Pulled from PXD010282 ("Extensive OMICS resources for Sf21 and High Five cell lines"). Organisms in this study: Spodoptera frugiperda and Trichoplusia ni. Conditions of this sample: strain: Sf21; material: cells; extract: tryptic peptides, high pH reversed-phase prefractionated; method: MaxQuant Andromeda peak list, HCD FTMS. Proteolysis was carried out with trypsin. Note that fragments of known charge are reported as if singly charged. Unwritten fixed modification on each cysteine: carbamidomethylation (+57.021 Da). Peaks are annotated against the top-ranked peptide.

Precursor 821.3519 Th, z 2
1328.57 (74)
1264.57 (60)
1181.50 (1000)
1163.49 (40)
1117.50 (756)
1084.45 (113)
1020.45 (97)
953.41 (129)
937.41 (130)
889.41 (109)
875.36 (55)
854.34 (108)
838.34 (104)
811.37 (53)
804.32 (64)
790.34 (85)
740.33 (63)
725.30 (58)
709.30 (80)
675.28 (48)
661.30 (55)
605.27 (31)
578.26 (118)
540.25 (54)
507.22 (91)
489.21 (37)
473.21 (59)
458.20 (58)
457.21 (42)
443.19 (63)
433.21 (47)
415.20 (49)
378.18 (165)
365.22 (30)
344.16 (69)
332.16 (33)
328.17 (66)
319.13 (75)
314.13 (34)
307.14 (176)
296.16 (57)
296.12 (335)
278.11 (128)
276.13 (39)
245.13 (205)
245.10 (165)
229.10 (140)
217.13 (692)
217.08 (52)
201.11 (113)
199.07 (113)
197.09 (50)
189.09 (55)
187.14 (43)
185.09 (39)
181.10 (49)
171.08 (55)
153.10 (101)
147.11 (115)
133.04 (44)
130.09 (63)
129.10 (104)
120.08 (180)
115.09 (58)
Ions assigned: {"1181.50": "y10", "1117.50": "y10-CH4SO", "217.13": "internal PF-CO", "296.12": "b3-H2O", "245.13": "internal PF", "120.08": "imm. F", "307.14": "y2", "378.18": "y3", "229.10": "internal PM", "953.41": "y8", "578.26": "y5", "147.11": "y1", "199.07": "b2-H2O", "201.11": "internal PM-CO", "1084.45": "y9", "889.41": "y8-CH4SO", "854.34": "y7", "129.10": "y1-H2O", "1020.45": "y9-CH4SO", "507.22": "y4", "790.34": "y7-CH4SO", "1328.57": "y11", "328.17": "internal PMV", "443.19": "b4-H2O", "130.09": "y1-NH3", "1264.57": "y11-CH4SO", "725.30": "y6", "189.09": "a2", "661.30": "y6-CH4SO", "540.25": "b5-H2O", "217.08": "b2", "675.28": "internal PMVEM(ox)A", "133.04": "imm. C(cam)", "457.21": "internal PMVE", "1163.49": "y10-H2O", "185.09": "internal SP", "489.21": "y4-H2O", "314.13": "b3", "332.16": "internal SPF"}
Proposed peptide: ESPFPMVEM(ox)AEACK
ID confidence: weak
Also possible: ESPFPM(ox)VEMAEACK (very weak)
Observed mass: 1640.689 Da